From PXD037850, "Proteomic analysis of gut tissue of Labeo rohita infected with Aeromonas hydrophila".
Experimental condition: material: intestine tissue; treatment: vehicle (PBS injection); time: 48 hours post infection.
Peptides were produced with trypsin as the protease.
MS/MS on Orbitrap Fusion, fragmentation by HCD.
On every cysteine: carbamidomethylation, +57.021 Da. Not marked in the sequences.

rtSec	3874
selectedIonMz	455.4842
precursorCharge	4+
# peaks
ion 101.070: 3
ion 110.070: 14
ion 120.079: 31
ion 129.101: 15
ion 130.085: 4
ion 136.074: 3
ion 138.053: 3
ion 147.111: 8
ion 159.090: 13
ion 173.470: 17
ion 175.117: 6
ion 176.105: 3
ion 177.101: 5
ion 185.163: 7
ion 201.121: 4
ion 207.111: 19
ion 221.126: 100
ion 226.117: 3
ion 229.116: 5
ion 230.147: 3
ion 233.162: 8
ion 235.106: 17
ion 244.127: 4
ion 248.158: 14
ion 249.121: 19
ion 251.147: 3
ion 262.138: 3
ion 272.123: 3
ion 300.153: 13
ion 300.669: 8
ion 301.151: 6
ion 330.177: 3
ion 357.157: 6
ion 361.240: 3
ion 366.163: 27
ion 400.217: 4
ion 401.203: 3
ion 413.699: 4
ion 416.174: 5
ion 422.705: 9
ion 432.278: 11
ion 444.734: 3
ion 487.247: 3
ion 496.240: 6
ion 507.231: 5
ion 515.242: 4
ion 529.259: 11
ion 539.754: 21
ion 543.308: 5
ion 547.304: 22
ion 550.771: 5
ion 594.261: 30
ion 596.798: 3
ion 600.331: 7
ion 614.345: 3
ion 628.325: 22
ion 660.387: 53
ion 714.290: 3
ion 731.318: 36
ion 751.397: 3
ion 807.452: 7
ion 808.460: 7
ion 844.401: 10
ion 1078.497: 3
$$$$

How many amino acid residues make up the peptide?
16 residues.

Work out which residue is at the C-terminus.
Arginine, i.e. R.

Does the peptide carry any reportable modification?
No modifications to list.

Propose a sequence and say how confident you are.
1. LDKGDVISFIHSNSMR 0.99

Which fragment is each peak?
175.117 y1 | 507.231 y4 | 594.261 y5 | 731.318 y6 | 366.163 y6^2+ | 844.401 y7 | 422.705 y7^2+ | 496.240 y8^2+ | 1078.497 y9 | 539.754 y9^2+ | 229.116 b2 | 529.259 b5 | 628.325 b6 | 714.290 y6-NH3 | 357.157 y6-H2O^2+ | 413.699 y7-H2O^2+ | 201.121 a2 | 600.331 a6 | 272.123 internal GDV | 301.151 internal DKG | 400.217 internal KGDV | 416.174 internal DKGD | 110.070 imm(H) | 120.079 imm(F)
Apparently also in the isolation window: TFIDALTK (2+, m/z 454.76): 147.111 y1 | 248.158 y2 | 249.121 b2 | 361.240 y3 | 432.278 y4 | 547.304 y5 | 660.387 y6 | 807.452 y7